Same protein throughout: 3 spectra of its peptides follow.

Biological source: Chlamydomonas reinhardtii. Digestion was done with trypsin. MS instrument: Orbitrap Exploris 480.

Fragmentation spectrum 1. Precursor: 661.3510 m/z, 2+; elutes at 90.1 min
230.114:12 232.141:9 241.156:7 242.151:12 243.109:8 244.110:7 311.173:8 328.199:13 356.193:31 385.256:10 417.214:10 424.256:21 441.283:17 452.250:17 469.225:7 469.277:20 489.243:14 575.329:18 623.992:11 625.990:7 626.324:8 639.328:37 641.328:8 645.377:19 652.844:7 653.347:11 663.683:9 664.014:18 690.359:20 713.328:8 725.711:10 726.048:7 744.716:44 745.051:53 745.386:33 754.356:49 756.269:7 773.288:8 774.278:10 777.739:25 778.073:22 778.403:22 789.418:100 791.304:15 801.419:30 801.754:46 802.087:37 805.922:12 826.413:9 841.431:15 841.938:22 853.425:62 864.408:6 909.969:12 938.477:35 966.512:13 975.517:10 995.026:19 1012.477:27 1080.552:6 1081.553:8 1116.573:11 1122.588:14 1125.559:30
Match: LGANIVN[+0.9840]GLFM[+15.9949]R
Confidence in the match: very high
Matched peaks:
242.151: b3
243.109: internal-GAN
328.199: a4
356.193: b4
441.283: a5
452.250: b5-17
469.225: y3
469.277: b5
575.329: y5-64
639.328: y5
652.844: precursor-17^2+
690.359: y6-64
754.356: y6
853.425: y7
966.512: y8
1080.552: y9
1081.553: y9 iso1

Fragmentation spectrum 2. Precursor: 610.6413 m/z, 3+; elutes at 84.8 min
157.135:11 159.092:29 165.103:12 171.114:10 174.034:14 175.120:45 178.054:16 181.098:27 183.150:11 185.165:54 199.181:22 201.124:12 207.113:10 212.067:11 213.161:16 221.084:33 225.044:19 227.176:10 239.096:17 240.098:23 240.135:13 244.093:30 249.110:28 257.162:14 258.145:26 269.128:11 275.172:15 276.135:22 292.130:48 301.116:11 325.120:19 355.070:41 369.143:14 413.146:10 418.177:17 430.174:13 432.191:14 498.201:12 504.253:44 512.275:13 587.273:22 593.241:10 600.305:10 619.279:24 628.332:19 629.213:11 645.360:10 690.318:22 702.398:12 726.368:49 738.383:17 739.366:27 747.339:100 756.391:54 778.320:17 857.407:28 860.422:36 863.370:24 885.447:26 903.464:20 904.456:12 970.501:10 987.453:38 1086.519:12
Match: PATLEVDMIIGADGANSR
Confidence in the match: very high
Matched peaks:
175.120: y1
244.093: internal-GAD
301.116: internal-GADG
504.253: y5
512.275: b5
619.279: y6
690.318: y7
726.368: b7
747.339: y8
857.407: b8
860.422: y9
970.501: b9

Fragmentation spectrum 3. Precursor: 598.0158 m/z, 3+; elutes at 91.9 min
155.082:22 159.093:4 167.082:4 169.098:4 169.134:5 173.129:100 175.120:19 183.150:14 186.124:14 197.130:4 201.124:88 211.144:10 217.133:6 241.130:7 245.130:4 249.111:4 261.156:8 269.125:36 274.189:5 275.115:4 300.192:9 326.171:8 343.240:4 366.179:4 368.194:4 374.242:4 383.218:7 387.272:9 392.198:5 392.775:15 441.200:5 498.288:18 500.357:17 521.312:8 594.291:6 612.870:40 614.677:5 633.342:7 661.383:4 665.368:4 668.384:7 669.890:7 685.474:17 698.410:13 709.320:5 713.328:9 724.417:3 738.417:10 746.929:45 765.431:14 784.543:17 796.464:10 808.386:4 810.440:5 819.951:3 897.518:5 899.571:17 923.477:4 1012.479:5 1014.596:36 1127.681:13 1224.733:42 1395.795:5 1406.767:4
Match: TVVPGNPLDDVK[+57.0215]LLVR
Confidence in the match: high
Matched peaks:
155.082: internal-PG
169.134: internal-VP-28
173.129: a2
175.120: y1
183.150: internal-PL-28
197.130: internal-VP
201.124: b2
211.144: internal-PL
269.125: internal-PGN
274.189: y2
300.192: b3
326.171: internal-PLD
343.240: y5^2+
366.179: internal-PGNP
368.194: internal-VPGN
387.272: y3
392.775: y6^2+
441.200: internal-PLDD
498.288: y13^3+
500.357: y4
594.291: internal-PGNPLD
612.870: y10^2+
661.383: y11-17^2+
665.368: b7
669.890: y11^2+
685.474: y5
738.417: y13-17^2+
746.929: y13^2+
784.543: y6
796.464: y14^2+
899.571: y7
1014.596: y8
1127.681: y9
1224.733: y10
1395.795: y12

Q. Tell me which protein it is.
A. Geranylgeranyl diphosphate reductase, chloroplastic (CHLRE_01g050950v5, A8HNE8).

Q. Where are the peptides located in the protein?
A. LGANIVNGLFMR (185-196), PATLEVDMIIGADGANSR (222-239), TVVPGNPLDDVKLLVR (454-469).

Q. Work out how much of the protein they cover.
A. That is 46 of 504 residues, so 9%.